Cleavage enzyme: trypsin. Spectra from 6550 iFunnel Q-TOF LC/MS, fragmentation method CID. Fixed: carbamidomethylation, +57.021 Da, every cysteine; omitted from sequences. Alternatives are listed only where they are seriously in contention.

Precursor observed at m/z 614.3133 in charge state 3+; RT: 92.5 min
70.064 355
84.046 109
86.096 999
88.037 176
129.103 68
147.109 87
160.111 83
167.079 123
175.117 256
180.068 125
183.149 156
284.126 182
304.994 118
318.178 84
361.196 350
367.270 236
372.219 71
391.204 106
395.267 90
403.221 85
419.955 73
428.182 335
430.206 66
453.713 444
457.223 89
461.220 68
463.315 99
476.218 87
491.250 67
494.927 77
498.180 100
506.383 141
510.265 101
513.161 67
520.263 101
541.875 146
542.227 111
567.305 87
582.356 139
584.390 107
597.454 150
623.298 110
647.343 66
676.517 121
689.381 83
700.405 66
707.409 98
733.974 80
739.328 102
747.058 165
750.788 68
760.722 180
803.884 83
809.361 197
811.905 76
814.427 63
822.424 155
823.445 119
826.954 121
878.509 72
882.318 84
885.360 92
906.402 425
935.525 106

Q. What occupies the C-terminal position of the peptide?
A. Arginine (R).

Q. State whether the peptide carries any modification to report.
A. No, there is none to report.

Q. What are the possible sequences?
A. APILPTNDLPADFDWR
Conf.: 99%

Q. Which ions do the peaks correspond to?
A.
ion	m/z
imm(P)	70.06
imm(L/I)	86.10
y1	175.12
internal-PAD	284.13
y2	361.20
a4	367.27
b4	395.27
y7^2	453.71
y3	476.22
y4	623.30
b7	707.41
y6	809.36
b8	822.42
y7	906.40
b9	935.53

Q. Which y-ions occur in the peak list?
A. y1, y2, y3, y4, y6 and y7.